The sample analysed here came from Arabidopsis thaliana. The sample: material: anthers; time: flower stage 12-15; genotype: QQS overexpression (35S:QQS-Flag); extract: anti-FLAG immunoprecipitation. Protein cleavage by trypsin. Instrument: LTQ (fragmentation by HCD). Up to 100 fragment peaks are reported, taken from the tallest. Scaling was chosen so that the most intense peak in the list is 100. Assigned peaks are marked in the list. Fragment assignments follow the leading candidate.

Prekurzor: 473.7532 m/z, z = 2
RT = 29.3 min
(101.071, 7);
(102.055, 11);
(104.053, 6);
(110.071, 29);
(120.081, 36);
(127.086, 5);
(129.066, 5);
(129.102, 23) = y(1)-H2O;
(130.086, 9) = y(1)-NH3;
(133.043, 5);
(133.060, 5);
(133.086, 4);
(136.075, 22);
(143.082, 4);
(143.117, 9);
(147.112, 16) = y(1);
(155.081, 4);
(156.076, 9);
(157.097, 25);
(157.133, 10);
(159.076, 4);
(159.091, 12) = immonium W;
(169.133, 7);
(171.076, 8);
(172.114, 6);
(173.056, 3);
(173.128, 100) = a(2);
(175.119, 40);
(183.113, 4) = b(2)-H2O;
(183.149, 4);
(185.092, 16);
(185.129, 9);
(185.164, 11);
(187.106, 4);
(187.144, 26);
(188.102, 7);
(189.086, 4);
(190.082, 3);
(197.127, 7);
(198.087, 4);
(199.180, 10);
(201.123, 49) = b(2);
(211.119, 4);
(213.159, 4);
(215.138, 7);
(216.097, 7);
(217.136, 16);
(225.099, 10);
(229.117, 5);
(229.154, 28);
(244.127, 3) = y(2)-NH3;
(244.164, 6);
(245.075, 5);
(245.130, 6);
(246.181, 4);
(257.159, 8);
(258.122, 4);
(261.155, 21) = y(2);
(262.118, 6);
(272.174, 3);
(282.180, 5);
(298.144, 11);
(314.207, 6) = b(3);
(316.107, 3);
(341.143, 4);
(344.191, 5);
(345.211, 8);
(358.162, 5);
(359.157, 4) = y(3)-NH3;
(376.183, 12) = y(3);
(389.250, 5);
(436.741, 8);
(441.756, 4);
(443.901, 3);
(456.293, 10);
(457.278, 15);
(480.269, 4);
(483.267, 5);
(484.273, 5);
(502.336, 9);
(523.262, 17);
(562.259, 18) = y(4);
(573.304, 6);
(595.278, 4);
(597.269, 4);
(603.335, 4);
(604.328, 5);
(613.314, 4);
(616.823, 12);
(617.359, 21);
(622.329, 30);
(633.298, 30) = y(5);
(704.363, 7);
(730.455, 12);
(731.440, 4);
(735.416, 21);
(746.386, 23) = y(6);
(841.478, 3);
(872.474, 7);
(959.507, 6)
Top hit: SLIAWDNK
Reliability: 0.99
Alternatives: none in contention
Mods: none
Elemental formula: C43H67N11O13
Calculated monoisotopic mass: 945.4920 Da
Share of listed intensity explained: 30%
Backbone bonds with an ion: 6 of 7
Neutral mass: 945.492 Da
Peptide ends: one end was not made by the enzyme